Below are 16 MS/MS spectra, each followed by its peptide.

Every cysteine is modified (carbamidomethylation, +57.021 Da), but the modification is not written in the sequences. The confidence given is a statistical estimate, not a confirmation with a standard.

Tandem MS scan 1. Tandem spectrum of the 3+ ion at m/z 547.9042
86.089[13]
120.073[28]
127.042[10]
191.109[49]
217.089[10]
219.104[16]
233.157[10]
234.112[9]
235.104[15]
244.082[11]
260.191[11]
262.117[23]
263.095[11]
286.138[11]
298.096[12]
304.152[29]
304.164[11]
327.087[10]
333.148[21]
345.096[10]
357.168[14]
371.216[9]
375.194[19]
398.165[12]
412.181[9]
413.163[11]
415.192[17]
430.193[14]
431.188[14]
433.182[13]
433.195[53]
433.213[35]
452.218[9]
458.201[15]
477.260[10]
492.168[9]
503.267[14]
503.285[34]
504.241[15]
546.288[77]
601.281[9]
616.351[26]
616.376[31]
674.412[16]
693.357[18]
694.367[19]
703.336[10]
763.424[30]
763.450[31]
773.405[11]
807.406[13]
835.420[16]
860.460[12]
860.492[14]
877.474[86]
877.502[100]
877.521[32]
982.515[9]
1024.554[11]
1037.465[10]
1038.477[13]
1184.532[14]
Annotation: 304.164 -> y2; 433.213 -> y3; 546.288 -> y4; 693.357 -> y5; 807.406 -> y6; 1037.465 -> y8; 1184.532 -> y9; 452.218 -> y11^3; 415.192 -> y3-18; 1038.477 -> y8 iso1
Suggested sequence: GDDGIFDDNFIEER (confidence 90%)

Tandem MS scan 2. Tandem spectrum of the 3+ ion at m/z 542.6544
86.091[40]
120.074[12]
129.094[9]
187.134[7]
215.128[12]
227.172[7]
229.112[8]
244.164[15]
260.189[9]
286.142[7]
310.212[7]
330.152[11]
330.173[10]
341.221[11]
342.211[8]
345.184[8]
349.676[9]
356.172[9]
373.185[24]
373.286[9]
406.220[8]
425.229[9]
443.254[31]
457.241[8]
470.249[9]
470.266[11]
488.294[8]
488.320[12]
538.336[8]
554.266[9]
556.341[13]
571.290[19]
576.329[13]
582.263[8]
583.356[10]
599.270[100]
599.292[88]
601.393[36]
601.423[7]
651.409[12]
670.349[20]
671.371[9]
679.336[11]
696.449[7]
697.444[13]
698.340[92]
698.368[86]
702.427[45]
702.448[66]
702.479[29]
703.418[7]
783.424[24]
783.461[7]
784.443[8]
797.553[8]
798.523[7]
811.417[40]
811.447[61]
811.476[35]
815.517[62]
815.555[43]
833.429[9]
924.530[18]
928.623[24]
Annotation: 373.286 -> y3; 601.393 -> y5; 702.448 -> y6; 815.517 -> y7; 928.623 -> y8; 373.185 -> b3; 599.270 -> b5; 698.340 -> b6; 349.676 -> b6^2; 811.417 -> b7; 406.220 -> b7^2; 924.530 -> b8; 582.263 -> b5-17; 345.184 -> a3; 670.349 -> a6
Suggested sequence: RESPEVLLTLDILK (confidence 99%)

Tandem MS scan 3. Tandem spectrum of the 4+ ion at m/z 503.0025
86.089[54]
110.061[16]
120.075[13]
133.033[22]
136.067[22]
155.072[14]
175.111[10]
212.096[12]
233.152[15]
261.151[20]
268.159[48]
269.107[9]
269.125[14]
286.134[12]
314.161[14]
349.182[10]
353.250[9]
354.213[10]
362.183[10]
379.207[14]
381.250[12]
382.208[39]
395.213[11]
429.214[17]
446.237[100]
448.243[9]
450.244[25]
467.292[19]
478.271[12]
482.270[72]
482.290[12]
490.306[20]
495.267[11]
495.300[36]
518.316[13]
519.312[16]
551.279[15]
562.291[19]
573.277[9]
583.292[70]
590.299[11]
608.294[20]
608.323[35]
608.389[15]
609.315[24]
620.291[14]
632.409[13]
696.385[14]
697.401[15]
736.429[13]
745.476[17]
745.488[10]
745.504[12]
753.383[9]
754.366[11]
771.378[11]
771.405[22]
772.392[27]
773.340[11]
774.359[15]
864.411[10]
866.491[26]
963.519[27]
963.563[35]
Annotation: 349.182 -> y3; 446.237 -> y4; 583.292 -> y5; 696.385 -> y6; 866.491 -> y8; 963.519 -> y9; 482.270 -> y9^2; 562.291 -> y10^2; 286.134 -> b3; 573.277 -> b6; 773.340 -> b8; 429.214 -> y4-17; 381.250 -> PGLL internal
Suggested sequence: LGDVGMAELCPGLLHPSSR (confidence 99%)

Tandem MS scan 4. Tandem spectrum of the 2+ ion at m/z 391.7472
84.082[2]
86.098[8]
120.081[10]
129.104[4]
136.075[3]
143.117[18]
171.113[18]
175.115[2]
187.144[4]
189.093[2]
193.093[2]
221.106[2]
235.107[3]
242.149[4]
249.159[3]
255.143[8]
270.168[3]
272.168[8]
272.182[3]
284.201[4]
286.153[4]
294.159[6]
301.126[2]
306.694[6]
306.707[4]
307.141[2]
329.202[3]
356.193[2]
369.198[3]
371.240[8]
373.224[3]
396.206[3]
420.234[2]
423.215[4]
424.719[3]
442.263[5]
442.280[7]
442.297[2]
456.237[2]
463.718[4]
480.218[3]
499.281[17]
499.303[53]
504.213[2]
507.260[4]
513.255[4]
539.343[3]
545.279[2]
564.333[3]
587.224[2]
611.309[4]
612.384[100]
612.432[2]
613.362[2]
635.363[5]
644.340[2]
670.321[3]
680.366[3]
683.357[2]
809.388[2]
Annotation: 272.168 -> y2; 371.240 -> y3; 442.280 -> y4; 499.303 -> y5; 612.384 -> y6; 306.694 -> y6^2; 171.113 -> b2; 284.201 -> b3; 255.143 -> y2-17; 143.117 -> a2; 242.149 -> LGA internal; 86.098 -> imm(L/I)
Suggested sequence: AVLGAVPR (confidence 99%)

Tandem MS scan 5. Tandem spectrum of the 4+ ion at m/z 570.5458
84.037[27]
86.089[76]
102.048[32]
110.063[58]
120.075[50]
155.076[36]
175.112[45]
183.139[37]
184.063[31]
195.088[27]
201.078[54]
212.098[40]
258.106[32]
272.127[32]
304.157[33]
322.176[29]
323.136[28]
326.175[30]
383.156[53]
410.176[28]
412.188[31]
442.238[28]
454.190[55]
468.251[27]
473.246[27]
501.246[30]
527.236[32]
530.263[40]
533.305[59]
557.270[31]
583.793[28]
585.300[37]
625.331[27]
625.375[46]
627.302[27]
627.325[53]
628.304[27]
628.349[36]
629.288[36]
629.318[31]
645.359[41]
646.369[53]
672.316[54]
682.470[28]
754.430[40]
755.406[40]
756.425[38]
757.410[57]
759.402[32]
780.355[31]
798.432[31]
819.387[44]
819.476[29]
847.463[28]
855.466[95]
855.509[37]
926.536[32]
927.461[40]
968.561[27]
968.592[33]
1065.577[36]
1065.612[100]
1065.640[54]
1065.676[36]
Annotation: 625.375 -> y5; 754.430 -> y6; 855.466 -> y7; 968.561 -> y8; 1065.612 -> y9; 533.305 -> y9^2; 272.127 -> b3; 585.300 -> b6; 646.369 -> y12-17^2; 383.156 -> b4-18; 454.190 -> b5-18
Suggested sequence: EAAEAIEAEGATAPLTELLHSR (confidence 90%)

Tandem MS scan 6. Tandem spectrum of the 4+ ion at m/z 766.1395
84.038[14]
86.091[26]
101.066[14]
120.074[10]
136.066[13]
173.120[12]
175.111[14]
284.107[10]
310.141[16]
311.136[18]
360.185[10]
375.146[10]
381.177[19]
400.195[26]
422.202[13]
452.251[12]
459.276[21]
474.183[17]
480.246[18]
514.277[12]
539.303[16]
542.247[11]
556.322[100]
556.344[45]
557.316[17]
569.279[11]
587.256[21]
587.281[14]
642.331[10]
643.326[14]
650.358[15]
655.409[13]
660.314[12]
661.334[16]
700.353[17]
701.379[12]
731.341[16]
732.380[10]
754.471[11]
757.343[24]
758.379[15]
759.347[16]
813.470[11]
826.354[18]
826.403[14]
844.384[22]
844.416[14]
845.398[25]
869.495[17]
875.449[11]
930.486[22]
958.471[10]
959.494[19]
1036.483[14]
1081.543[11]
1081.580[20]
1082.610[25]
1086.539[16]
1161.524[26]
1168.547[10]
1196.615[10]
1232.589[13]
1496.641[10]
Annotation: 459.276 -> y4; 556.322 -> y5; 655.409 -> y6; 754.471 -> y7; 869.495 -> y8; 1081.580 -> y10; 1196.615 -> y11; 474.183 -> b5; 587.256 -> b6; 700.353 -> b7; 539.303 -> y5-17
Suggested sequence: SGEEALIIPPDAVAVDCKDPDDVVPVGQR (confidence 90%)

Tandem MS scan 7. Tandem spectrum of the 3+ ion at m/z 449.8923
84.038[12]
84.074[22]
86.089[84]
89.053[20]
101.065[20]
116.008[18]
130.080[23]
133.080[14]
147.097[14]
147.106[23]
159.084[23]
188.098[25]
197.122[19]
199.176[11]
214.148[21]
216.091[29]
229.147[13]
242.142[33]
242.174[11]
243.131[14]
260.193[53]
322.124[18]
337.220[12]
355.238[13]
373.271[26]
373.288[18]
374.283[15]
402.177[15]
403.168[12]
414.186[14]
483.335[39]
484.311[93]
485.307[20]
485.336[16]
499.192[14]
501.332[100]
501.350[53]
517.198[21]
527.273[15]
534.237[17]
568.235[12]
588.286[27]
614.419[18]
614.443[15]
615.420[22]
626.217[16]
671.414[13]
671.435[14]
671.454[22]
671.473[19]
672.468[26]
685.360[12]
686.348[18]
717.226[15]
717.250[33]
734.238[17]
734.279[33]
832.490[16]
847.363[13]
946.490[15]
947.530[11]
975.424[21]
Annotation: 260.193 -> y2; 373.288 -> y3; 501.332 -> y4; 614.419 -> y5; 671.454 -> y6; 946.490 -> y8; 402.177 -> b3; 517.198 -> b4; 734.238 -> b6; 484.311 -> y4-17; 499.192 -> b4-18; 717.226 -> b6-17; 188.098 -> a2
Suggested sequence: NTWDCGLQILK (confidence 99%)

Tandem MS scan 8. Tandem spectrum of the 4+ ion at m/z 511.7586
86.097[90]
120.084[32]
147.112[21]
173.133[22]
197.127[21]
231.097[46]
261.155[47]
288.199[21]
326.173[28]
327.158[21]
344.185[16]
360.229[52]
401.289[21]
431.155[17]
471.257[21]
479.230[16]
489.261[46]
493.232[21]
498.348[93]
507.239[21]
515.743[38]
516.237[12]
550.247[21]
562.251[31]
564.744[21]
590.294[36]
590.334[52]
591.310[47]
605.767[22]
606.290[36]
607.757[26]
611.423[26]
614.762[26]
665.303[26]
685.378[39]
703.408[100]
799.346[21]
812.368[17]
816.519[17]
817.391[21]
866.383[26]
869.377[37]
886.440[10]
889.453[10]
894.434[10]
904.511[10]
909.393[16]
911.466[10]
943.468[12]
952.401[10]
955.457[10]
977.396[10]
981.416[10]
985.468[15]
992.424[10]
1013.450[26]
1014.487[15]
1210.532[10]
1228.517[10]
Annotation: 147.112 -> y1; 261.155 -> y2; 360.229 -> y3; 489.261 -> y4; 703.408 -> y6; 431.155 -> b6; 866.383 -> b10; 1013.450 -> b11; 1228.517 -> b13; 614.762 -> b13^2; 471.257 -> y4-18; 685.378 -> y6-18; 562.251 -> b12-18^2; 1210.532 -> b13-18; 605.767 -> b13-18^2; 86.097 -> imm(L/I); 120.084 -> imm(F)
Suggested sequence: SGGGGDIHQGFQSLLTEVNK (confidence 90%)

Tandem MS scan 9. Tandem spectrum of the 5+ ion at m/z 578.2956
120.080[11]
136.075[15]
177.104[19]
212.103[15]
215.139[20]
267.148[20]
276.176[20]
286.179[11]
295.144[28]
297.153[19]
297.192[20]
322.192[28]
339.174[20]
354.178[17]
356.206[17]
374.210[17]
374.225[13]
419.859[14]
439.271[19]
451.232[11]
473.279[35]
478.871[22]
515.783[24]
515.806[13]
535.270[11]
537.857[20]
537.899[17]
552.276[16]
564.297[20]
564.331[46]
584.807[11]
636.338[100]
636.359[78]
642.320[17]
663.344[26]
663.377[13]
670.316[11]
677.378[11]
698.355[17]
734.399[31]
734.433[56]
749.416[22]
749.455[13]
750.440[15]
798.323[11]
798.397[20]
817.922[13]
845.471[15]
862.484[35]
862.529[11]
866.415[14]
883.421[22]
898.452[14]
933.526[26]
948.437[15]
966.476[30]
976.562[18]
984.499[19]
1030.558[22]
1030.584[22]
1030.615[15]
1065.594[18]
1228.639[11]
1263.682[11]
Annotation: 374.210 -> y3; 473.279 -> y4; 636.338 -> y5; 749.416 -> y6; 862.529 -> y7; 976.562 -> y8; 295.144 -> b2; 845.471 -> y7-17; 267.148 -> a2; 120.080 -> imm(F); 136.075 -> imm(Y)
Suggested sequence: FFYSDQNVDSRDPVQLNLLYVQAR (confidence 90%)

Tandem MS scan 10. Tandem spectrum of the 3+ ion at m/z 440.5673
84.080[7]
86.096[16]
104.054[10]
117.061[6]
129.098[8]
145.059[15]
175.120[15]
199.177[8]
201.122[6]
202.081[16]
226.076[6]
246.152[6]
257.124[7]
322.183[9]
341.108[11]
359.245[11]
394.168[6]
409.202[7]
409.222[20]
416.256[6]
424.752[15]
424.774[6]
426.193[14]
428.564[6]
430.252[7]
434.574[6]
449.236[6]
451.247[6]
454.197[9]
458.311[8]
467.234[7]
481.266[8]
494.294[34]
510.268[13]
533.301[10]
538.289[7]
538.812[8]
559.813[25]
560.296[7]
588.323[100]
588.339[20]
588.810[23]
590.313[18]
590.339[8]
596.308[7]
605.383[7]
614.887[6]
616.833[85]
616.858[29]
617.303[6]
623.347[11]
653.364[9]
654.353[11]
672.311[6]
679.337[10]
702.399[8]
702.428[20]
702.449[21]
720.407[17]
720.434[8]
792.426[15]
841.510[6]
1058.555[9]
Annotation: 175.120 -> y1; 246.152 -> y2; 359.245 -> y3; 458.311 -> y4; 605.383 -> y5; 702.428 -> y6; 494.294 -> y8^2; 559.813 -> y9^2; 588.323 -> y10^2; 616.833 -> y11^2; 145.059 -> b2; 202.081 -> b3; 588.339 -> y5-17; 841.510 -> y7-17; 86.096 -> imm(L/I); 104.054 -> imm(M)
Suggested sequence: SGGMERPFVLAR (confidence 99%)

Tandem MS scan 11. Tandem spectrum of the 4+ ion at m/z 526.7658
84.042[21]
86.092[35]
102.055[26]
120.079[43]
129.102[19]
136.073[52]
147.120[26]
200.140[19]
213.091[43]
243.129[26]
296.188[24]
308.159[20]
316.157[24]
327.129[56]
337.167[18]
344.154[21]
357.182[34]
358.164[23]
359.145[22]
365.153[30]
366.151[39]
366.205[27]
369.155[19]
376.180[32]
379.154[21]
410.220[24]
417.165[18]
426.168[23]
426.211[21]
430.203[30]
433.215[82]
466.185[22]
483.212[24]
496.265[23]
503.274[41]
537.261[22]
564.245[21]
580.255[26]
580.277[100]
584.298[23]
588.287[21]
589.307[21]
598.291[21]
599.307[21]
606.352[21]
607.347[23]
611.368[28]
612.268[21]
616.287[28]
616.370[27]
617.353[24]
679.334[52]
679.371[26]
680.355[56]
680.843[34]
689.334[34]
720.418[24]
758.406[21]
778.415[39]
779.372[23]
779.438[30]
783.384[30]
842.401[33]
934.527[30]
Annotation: 376.180 -> y3; 580.277 -> y5; 679.334 -> y6; 778.415 -> y7; 680.355 -> y13^2; 842.401 -> b8; 129.102 -> y1-18; 598.291 -> b6-18; 102.055 -> imm(E); 120.079 -> imm(F)
Suggested sequence: GMSLNLEPDNVGVVVFGNDK (confidence 90%)

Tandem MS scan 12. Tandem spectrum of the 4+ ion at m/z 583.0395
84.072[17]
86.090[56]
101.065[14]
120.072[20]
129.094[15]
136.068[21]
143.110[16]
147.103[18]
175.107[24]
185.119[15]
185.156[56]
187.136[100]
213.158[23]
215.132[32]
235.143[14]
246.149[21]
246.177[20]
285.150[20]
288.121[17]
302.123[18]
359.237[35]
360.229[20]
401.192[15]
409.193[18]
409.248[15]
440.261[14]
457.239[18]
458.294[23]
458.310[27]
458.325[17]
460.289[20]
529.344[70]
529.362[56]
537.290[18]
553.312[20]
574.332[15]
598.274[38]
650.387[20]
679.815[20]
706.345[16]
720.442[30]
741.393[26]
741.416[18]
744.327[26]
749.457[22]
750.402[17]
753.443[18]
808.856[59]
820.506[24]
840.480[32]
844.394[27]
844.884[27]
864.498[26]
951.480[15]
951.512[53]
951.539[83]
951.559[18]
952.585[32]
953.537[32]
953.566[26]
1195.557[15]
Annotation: 359.237 -> y3; 458.310 -> y4; 529.344 -> y5; 598.274 -> b10^2; 744.327 -> b12^2; 808.856 -> b13^2; 953.537 -> y9-18
Suggested sequence: VVAYHCQHEAYEEALAVLAR (confidence 90%)

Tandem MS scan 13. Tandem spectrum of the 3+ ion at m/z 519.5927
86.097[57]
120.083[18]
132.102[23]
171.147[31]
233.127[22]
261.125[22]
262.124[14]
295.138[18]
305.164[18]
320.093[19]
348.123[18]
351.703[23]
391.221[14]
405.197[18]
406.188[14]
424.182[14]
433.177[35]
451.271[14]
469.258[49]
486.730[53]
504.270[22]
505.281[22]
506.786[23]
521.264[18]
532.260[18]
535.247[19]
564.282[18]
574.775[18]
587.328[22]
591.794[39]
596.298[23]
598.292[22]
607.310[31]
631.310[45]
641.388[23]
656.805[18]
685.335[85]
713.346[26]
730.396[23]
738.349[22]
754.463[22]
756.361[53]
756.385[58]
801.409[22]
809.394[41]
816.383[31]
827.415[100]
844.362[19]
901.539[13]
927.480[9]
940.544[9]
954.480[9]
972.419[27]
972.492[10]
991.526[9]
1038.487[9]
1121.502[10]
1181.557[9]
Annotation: 132.102 -> y1; 261.125 -> b2; 424.182 -> b3; 844.362 -> b6; 972.419 -> b7; 486.730 -> b7^2; 535.247 -> b8^2; 591.794 -> b9^2; 713.346 -> b11^2; 233.127 -> a2; 816.383 -> a6; 86.097 -> imm(L/I)
Suggested sequence: YPYWPHQPIENL (confidence 98%)

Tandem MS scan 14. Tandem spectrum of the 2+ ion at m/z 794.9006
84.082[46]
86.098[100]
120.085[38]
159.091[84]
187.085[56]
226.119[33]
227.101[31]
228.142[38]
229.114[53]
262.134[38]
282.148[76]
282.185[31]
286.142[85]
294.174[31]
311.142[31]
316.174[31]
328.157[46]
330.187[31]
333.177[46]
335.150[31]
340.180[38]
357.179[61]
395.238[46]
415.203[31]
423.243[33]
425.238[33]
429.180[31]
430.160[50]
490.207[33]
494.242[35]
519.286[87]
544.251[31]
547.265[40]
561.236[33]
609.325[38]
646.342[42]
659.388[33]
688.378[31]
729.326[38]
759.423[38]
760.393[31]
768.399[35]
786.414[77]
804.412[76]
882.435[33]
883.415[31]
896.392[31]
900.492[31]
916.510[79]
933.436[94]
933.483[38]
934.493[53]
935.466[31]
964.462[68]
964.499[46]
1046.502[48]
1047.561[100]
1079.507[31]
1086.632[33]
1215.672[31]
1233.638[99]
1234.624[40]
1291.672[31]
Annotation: 333.177 -> y3; 519.286 -> y5; 804.412 -> y8; 933.436 -> y9; 229.114 -> b2; 286.142 -> b3; 357.179 -> b4; 786.414 -> y8-18; 84.082 -> imm(K-17); 86.098 -> imm(L/I); 159.091 -> imm(W)
Suggested sequence: LDGAWLEGDLSVADK (confidence 99%)

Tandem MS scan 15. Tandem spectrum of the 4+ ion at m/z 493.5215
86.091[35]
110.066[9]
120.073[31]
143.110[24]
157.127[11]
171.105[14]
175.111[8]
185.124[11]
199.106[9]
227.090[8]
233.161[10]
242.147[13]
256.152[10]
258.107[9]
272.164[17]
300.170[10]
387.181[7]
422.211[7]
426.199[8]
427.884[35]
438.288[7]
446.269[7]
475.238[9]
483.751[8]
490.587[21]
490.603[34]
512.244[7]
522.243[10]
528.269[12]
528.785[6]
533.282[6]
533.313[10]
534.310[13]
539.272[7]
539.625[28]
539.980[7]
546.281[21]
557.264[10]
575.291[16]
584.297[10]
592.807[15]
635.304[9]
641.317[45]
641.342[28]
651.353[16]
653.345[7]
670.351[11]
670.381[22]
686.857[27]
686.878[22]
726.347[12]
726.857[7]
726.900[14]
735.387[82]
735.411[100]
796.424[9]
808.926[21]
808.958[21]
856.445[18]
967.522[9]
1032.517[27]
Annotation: 475.238 -> y3; 546.281 -> y4; 1032.517 -> y9; 651.353 -> y11^2; 686.857 -> y12^2; 735.387 -> y13^2; 490.603 -> y13^3; 808.926 -> y14^2; 539.625 -> y14^3; 242.147 -> b3; 670.381 -> b7; 528.269 -> y4-18
Suggested sequence: VAALFPALRPGGFQAHYR (confidence 90%)

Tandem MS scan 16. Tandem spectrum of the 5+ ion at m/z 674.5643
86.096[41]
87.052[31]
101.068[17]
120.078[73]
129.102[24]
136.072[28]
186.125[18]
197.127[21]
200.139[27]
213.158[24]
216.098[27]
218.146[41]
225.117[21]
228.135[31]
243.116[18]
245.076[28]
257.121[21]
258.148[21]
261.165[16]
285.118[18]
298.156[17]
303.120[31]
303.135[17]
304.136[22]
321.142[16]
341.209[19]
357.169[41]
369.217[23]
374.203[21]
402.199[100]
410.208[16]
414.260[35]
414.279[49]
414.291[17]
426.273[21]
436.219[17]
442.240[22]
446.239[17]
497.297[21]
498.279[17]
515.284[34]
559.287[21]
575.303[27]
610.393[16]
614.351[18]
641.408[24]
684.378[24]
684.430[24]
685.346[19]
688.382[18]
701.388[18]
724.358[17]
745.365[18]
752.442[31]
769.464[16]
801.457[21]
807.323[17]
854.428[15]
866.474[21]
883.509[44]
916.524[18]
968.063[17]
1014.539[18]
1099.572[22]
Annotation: 218.146 -> y2; 414.279 -> y4; 641.408 -> y6; 769.464 -> y7; 883.509 -> y8; 968.063 -> y19^2; 303.135 -> b3; 402.199 -> b4; 515.284 -> b5; 614.351 -> b6; 129.102 -> y1-18; 200.139 -> y2-18; 101.068 -> y2-17^2; 752.442 -> y7-17; 866.474 -> y8-17; 285.118 -> b3-18; 228.135 -> LGG internal; 258.148 -> VAS internal; 369.217 -> PTVA internal; 426.273 -> NVIV internal; 86.096 -> imm(L/I); 120.078 -> imm(F)
Suggested sequence: STNVIVDSGGFDELGGLLKPTVASQNQNLPVAK (confidence 90%)

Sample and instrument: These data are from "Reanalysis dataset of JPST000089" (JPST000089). The sample material stems from Homo sapiens. Fibroblast protein digest analysed without prefractionation on a 2 m monolithic silica C18 capillary column, TripleTOF 5600; searched with ProteinPilot, X!Tandem and Comet against UniProt/Swiss-Prot human, 1% FDR by target-decoy. The proteins underwent trypsin digestion. Acquisition instrument: TripleTOF 5600.